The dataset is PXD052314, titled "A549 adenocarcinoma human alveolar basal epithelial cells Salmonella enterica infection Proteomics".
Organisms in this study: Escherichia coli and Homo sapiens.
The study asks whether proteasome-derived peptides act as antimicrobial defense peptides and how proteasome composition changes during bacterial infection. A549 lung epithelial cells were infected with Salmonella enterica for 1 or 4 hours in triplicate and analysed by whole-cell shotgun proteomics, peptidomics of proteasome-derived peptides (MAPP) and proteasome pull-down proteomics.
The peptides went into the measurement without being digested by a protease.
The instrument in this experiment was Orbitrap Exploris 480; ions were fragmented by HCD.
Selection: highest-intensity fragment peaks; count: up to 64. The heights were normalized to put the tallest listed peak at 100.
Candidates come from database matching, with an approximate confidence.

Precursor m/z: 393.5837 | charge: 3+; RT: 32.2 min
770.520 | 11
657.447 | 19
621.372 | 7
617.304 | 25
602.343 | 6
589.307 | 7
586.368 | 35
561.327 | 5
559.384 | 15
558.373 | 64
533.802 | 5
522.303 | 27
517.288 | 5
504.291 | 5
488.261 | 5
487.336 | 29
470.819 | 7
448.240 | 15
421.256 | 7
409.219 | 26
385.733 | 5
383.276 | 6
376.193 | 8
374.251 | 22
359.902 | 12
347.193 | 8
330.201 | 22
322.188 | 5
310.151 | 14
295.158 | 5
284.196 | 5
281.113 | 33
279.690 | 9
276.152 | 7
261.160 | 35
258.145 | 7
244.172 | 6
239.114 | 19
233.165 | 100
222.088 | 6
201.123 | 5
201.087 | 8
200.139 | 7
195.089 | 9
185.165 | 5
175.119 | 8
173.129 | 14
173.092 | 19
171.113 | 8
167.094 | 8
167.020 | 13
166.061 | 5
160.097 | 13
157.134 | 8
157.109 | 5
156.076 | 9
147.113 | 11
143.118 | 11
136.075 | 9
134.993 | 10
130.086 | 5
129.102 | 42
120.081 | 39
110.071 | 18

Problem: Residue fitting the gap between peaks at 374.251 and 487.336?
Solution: The difference is 113.085, which corresponds to leucine or isoleucine (L/I), residue mass 113.084.

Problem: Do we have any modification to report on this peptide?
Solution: None to report.

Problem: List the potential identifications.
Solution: {"THAVLVALKRA": "99%"}

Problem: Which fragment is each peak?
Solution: 374.25 = y3 +KRA, 487.34 = y4 +L, 244.17 = y4^2, 558.37 = y5 +A, 279.69 = y5^2, 657.45 = y6 +V, 770.52 = y7 +L, 470.82 = y9^2 +AV, 359.90 = y10^3 +H, 239.11 = b2 +TH, 310.15 = b3 +A, 409.22 = b4 +V, 522.30 = b5 +L, 621.37 = b6 +V, 504.29 = b5-18, 284.20 = AVL internal, 421.26 = HAVL internal, 110.07 = imm. H